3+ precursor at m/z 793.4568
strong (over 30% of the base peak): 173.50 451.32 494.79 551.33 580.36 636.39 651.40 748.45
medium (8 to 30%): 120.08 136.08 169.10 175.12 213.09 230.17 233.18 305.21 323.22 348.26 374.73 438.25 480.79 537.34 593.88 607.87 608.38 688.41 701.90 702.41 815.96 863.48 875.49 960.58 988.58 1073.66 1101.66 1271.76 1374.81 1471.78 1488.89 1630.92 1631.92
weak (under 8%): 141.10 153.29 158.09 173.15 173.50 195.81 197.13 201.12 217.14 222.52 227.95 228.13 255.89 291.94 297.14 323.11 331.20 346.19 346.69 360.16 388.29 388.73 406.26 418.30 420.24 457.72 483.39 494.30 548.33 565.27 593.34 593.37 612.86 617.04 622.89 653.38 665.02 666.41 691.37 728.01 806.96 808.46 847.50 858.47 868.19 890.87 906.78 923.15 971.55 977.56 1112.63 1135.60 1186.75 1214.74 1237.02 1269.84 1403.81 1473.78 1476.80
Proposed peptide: (tmtpro)-DRDLAILLGMLDPAEK(tmtpro) - 99%
Modifications: a TMTpro tag on the N-terminus and a TMTpro tag on K16
Chemical formula: C93[13C]14H182N22[15N]4O31S
Share of listed intensity explained: 61%
Bond coverage: 13 of 15
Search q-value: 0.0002
Source protein: Peroxiredoxin-6 (Prdx6, O35244)
Location: 107-122
Protein's organism: Rattus norvegicus
Observed mass: 2377.349 Da
Residues the ladder does not order: R2-D3, L4-A5
Ion assignments: int. PA-28 (141.10), int. PA (169.10), int. DP (213.09), whole tag (305.21), b3(2+) (346.19), int. MLD (360.16), y4(2+) (374.73), b1 (420.24), b5(2+) (438.25), y1 (451.32), b6(2+) (494.79), b7(2+) (551.33), y2 (580.36), b8(2+) (607.87), b8(2+) isotope (608.38), b9(2+) (636.39), y3 (651.40), b3 (691.37), b10(2+) (701.90), b10(2+) isotope (702.41), y4 (748.45), b12-18(2+) (806.96), b12(2+) (815.96), a5 (847.50), b5-17 (858.47), y5 (863.48), b5 (875.49), a6 (960.58), b6-17 (971.55), b6 (988.58), a7 (1073.66), b7 (1101.66), a8 (1186.75), b8 (1214.74), b9 (1271.76), b12 (1630.92), b12 isotope (1631.92)

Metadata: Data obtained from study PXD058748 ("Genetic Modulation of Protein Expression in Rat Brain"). The material is from Rattus norvegicus. The digest was prepared with trypsin. Precursors were fragmented using HCD; instrument: Orbitrap Fusion.